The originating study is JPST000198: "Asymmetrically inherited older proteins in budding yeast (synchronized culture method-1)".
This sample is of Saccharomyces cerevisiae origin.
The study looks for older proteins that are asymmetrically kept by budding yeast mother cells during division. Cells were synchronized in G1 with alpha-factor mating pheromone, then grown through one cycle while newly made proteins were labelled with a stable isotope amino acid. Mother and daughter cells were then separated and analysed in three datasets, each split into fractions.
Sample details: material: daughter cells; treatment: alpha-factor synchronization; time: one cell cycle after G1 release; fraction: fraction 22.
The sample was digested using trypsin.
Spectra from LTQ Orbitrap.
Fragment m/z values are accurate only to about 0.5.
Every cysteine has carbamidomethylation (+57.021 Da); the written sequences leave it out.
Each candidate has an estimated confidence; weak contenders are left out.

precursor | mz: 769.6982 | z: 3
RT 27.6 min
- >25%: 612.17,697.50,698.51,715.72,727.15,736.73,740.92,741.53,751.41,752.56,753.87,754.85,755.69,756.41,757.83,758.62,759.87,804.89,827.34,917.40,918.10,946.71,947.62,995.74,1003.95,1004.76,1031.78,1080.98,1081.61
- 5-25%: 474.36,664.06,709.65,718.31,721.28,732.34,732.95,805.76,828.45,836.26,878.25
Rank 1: YHNHFHHNQQHPQQPMVK
Conf.: 99%
Elemental formula: C102H143N35O26S
Backbone bonds with an ion: 8 of 17
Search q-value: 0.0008
Protein match: RNA-binding protein SRO9 (SRO9, P25567)
Protein positions: 230-247
Order not shown by the fragments: Y1-H2, N3-H4, H7-H11, P12-Q14, P15-M16
Peak assignments: 474.36 = y4, 827.34 = y7, 736.73 = y12^2, 804.89 = y13^2, 878.25 = y14^2, 1003.95 = y16^2, 836.26 = b6, 740.92 = b11^2, 917.40 = b14^2, 612.17 = b14^3, 1031.78 = b16^2, 1080.98 = b17^2, 721.28 = b17^3, 828.45 = y7 M+1